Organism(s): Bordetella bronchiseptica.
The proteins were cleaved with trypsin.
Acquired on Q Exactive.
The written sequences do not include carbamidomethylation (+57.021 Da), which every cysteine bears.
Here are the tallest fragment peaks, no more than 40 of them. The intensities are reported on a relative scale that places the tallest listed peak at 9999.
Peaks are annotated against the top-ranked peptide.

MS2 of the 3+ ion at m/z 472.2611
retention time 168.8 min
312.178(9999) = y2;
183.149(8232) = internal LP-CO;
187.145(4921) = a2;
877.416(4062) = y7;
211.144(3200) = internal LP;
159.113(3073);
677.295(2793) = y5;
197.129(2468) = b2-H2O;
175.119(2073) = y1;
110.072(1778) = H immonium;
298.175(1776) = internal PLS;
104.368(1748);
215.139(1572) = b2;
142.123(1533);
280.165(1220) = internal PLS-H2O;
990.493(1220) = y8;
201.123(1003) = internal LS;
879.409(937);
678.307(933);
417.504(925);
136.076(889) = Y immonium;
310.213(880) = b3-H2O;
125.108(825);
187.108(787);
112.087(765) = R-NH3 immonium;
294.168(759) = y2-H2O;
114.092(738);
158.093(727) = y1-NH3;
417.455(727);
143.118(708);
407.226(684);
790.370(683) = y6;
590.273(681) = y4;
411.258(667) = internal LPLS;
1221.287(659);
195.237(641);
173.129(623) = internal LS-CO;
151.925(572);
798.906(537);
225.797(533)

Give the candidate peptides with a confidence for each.
1. LTLPLSLSYDHR	near certain, 99%

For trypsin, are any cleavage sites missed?
None present.

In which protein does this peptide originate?
Acetyltransferase component of pyruvate dehydrogenase complex (aceF, A0ABR4REV1), residues 518 to 529.

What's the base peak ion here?
m/z 312.178 is y2: the last 2 residues (HR), charge 1+.

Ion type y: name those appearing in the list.
y1, y2, y4, y5, y6, y7 and y8.